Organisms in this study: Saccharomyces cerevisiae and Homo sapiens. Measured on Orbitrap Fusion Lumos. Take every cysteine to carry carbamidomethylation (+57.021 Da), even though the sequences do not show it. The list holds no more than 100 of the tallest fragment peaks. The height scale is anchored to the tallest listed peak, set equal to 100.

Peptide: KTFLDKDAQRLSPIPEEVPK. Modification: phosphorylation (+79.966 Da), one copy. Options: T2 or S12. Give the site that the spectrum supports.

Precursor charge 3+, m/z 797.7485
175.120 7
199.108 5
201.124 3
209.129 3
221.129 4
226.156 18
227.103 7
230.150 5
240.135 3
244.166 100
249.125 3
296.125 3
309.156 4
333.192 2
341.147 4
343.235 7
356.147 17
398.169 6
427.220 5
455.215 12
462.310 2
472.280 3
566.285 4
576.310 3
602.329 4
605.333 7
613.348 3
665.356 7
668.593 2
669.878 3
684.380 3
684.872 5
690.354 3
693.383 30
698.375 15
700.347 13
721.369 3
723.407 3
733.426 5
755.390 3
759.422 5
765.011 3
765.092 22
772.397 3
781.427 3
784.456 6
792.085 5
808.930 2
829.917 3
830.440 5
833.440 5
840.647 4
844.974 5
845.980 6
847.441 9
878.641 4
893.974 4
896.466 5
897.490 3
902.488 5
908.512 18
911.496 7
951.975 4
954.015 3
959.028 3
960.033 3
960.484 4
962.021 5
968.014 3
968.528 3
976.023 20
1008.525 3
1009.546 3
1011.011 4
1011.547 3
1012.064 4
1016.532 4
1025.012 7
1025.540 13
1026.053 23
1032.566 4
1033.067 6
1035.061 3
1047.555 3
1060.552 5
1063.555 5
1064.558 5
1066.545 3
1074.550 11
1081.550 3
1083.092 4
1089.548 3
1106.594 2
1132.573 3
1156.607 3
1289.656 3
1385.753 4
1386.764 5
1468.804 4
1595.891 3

The answer is S12, corresponding to KTFLDKDAQRLS(+79.97)PIPEEVPK. Take b2 at 230.150, b5 at 605.333 and b6 at 733.426: this evidence fits S12 and not T2.

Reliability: 0.99
Fragment assignments: 199.108 (int PE-CO), 221.129 (int TF-CO), 226.156 (y2-H2O), 227.103 (int PE), 230.150 (b2), 244.166 (y2), 249.125 (int TF), 343.235 (y3), 356.147 (int PEE), 455.215 (int PEEV), 472.280 (y4), 566.285 (int PIPEE), 602.329 (b10^2), 605.333 (b5), 665.356 (int PIPEEV), 693.383 (b12-H3PO4^2), 698.375 (y6), 721.369 (y18^3), 723.407 (y13-H3PO4^2), 733.426 (b6), 765.092 (p-H3PO4^3), 772.397 (y13^2), 792.085 (p-NH3^3), 829.917 (y14^2), 830.440 (b7-H2O), 844.974 (y15-H3PO4^2), 847.441 (b14^2), 893.974 (y15^2), 908.512 (y8), 911.496 (b16-H3PO4^2), 951.975 (b16-NH3^2), 959.028 (y17-H3PO4^2), 960.484 (b16^2), 976.023 (b17-H3PO4^2), 1025.012 (b17^2), 1032.566 (y18-H3PO4^2), 1033.067 (y18-H3PO4^2 iso1), 1047.555 (b9), 1074.550 (b18^2), 1081.550 (y18^2), 1083.092 (y19-H3PO4^2), 1385.753 (b12-H3PO4), 1386.764 (b12-H3PO4 iso1), 1595.891 (b14-H3PO4)